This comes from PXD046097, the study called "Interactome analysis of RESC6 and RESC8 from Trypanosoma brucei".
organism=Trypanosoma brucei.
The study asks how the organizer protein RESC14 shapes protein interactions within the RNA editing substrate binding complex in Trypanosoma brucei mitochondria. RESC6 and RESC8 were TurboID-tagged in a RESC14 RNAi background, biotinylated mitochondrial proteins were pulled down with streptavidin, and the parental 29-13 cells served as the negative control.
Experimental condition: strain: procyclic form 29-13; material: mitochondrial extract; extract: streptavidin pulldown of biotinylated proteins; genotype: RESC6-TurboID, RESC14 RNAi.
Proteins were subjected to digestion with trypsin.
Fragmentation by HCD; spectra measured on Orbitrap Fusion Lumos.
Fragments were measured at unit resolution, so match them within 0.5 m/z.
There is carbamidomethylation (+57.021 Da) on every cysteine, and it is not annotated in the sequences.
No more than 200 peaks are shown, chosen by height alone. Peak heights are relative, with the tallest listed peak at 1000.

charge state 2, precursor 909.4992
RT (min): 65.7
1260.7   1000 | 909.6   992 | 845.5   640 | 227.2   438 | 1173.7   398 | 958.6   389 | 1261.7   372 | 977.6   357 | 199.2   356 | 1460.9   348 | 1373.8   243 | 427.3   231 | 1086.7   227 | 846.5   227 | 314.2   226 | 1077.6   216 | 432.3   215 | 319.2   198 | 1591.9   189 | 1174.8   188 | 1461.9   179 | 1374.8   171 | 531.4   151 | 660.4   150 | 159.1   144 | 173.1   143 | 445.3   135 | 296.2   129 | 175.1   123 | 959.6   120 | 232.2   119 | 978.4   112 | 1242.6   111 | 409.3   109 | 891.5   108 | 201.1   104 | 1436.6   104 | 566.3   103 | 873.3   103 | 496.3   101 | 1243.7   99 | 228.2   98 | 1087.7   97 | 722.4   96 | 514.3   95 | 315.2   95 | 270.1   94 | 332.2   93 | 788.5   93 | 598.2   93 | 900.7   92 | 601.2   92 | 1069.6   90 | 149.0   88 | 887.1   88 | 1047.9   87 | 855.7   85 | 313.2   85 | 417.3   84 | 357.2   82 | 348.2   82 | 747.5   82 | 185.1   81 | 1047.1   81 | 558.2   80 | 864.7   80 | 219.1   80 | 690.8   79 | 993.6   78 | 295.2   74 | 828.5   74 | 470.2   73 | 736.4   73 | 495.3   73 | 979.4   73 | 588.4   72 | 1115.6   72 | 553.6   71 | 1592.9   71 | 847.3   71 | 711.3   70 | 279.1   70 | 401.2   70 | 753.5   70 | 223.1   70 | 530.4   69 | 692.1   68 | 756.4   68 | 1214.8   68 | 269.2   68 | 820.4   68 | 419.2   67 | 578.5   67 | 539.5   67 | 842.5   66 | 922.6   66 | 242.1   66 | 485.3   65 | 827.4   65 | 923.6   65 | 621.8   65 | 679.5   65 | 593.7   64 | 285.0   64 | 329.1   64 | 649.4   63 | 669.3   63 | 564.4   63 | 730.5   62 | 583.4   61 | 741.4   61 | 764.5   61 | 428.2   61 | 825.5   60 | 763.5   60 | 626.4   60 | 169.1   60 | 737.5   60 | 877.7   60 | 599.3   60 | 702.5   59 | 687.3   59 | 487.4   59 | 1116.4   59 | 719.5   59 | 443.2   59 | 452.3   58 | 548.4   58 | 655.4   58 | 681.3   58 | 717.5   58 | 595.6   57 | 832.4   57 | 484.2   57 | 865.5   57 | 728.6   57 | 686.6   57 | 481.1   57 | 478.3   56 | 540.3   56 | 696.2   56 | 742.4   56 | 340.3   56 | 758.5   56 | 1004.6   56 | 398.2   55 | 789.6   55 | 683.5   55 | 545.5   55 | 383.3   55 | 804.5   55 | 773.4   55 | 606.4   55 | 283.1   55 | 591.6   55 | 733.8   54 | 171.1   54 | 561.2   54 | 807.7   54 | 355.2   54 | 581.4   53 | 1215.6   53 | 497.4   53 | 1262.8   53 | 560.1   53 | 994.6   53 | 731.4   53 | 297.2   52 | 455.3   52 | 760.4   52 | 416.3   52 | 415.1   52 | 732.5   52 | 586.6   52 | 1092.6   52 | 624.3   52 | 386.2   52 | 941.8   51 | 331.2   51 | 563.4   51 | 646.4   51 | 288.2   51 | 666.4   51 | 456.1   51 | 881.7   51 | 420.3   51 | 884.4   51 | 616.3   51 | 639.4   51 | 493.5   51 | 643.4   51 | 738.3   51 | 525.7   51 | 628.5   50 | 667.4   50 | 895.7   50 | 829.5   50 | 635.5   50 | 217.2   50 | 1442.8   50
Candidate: LLMSLSSQLGQEVLSGR 99%
Chemical formula: C77H136N22O26S
Monoisotopic mass: 1816.9717 Da
Bonds covered: 15 of 16
Species: Trypanosoma brucei
Precursor neutral mass: 1816.984 Da
Assignments: 175.1: y1; 199.2: a2; 227.2: b2; 232.2: y2; 319.2: y3; 340.3: b3-H2O; 417.3: a4; 427.3: b4-H2O; 428.2: b4-H2O isotope; 432.3: y4; 445.3: b4; 514.3: y5-NH3; 530.4: a5; 531.4: y5; 660.4: y6; 788.5: y7; 789.6: y7 isotope; 828.5: y8-NH3; 829.5: y8-NH3 isotope; 842.5: b8-H2O; 845.5: y8; 846.5: y8 isotope; 900.7: parent-H2O++; 958.6: y9; 959.6: y9 isotope; 1069.6: y10-NH3; 1086.7: y10; 1087.7: y10 isotope; 1173.7: y11; 1174.8: y11 isotope; 1260.7: y12; 1261.7: y12 isotope; 1373.8: y13; 1374.8: y13 isotope; 1442.8: y14-H2O; 1460.9: y14; 1461.9: y14 isotope; 1591.9: y15; 1592.9: y15 isotope